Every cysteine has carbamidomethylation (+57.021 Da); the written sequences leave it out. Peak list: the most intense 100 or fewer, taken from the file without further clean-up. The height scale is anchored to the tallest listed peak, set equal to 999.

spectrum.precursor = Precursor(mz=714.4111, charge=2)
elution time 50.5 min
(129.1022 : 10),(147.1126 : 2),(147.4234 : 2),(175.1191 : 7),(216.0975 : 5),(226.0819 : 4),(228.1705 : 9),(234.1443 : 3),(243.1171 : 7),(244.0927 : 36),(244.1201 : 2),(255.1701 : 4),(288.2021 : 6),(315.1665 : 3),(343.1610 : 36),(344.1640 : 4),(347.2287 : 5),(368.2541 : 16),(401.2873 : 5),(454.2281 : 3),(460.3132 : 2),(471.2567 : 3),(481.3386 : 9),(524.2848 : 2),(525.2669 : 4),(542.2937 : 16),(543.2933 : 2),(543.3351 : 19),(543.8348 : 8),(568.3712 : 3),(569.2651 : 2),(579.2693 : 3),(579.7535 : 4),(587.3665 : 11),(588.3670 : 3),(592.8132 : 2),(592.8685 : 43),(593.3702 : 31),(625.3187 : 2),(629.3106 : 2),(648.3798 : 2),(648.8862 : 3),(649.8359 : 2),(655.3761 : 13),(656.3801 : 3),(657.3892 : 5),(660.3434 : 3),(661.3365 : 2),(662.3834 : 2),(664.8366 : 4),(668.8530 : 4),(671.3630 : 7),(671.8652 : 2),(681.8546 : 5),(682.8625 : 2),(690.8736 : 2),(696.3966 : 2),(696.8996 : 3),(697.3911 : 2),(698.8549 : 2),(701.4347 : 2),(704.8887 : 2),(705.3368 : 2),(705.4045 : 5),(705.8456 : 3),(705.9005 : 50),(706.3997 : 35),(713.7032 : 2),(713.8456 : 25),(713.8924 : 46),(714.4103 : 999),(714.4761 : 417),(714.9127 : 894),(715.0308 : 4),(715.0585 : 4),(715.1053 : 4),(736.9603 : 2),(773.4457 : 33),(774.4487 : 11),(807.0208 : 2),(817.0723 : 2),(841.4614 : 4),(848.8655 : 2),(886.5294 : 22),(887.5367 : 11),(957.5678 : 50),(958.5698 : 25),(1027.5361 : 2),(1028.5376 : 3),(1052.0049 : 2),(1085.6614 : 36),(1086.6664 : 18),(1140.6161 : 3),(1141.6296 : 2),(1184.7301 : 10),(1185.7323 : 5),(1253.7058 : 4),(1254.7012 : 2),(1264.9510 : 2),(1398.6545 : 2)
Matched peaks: 175.1191 is y1; 216.0975 is a2; 226.0819 is b2-H2O; 228.1705 is internal-VK; 244.0927 is b2; 288.2021 is y2; 315.1665 is a3; 343.1610 is b3; 344.1640 is b3 iso1; 401.2873 is y3; 454.2281 is b4-NH3; 471.2567 is b4; 524.2848 is b5-H2O; 525.2669 is b5-NH3; 542.2937 is b5; 543.2933 is b5 iso1; 543.3351 is y8^2; 543.8348 is y8^2 iso1; 587.3665 is y4; 588.3670 is y4 iso1; 592.8685 is y9^2; 593.3702 is y9^2 iso1; 648.3798 is y10-H2O^2; 648.8862 is y10-H2O^2 iso1; 655.3761 is b6; 656.3801 is b6 iso1; 657.3892 is y10^2; 705.4045 is parent-H2O^2; 705.9005 is parent-NH3^2; 706.3997 is parent-NH3^2 iso1; 714.4103 is parent^2; 714.9127 is parent^2 iso1; 773.4457 is y5; 774.4487 is y5 iso1; 841.4614 is b7; 886.5294 is y6; 887.5367 is y6 iso1; 957.5678 is y7; 958.5698 is y7 iso1; 1027.5361 is b8; 1085.6614 is y8; 1086.6664 is y8 iso1; 1140.6161 is b9; 1184.7301 is y9; 1185.7323 is y9 iso1; 1253.7058 is b10; 1254.7012 is b10 iso1
Candidate: NEVKAIWWIIR
Confidence: confident
Modifications: none
Chemical formula: C69H106N18O15
Theoretical neutral mass: 1426.8085 Da
Intensity explained: 79%
Cleavages seen: 10 of 10

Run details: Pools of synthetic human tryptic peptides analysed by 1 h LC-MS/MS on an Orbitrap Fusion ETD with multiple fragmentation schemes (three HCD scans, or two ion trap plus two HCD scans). The fragments were produced by HCD. Origin: chemical peptide synthesis.